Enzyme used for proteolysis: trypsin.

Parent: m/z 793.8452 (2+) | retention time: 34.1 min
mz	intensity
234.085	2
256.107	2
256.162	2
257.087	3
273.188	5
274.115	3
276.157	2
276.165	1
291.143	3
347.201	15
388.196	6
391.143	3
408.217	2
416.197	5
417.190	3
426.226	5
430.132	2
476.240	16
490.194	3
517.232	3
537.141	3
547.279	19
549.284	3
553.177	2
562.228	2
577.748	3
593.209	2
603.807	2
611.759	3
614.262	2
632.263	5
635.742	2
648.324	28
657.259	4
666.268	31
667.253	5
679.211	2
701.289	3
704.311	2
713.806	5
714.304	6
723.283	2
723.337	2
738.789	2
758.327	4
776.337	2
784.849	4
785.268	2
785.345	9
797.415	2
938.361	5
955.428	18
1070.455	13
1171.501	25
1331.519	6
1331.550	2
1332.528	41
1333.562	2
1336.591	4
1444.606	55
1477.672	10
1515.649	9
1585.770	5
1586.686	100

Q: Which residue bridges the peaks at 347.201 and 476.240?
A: gap=129.039; residue=glutamate (E); residue mass=129.043

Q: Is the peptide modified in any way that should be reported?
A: Yes, it has carbamidomethylation on C4 and carbamidomethylation on C7.

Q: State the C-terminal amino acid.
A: Arginine, written R.

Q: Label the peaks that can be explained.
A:
y2 +TR	276.165
y3 +A	347.201
y4 +E	476.240
y5 +A	547.279
y6 +T	648.324
y8 +C(+57.02)F	955.428
y9 +D	1070.455
y10 +T	1171.501
y11 +C(+57.02)	1331.550
y11^2+	666.268
y12 +L	1444.606
y13 +A	1515.649
y13^2+	758.327
b3 +AAL	256.162
b4 +C(+57.02)	416.197
b5 +T	517.232
b6 +D	632.263
y10-NH3^2+	577.748
y11-H2O^2+	657.259
y12-H2O^2+	713.806
y12-NH3^2+	714.304
b6-H2O	614.262
a4	388.196
parent-H2O^2+	784.849
parent-NH3^2+	785.345
parent	1586.686
int(LC(+57.02)TD)	490.194
int(C(+57.02)TDC(+57.02))	537.141

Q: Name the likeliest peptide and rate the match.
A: AALC(+57.02)TDC(+57.02)FTAEATR (0.99)

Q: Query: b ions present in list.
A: b3, b4, b5 and b6.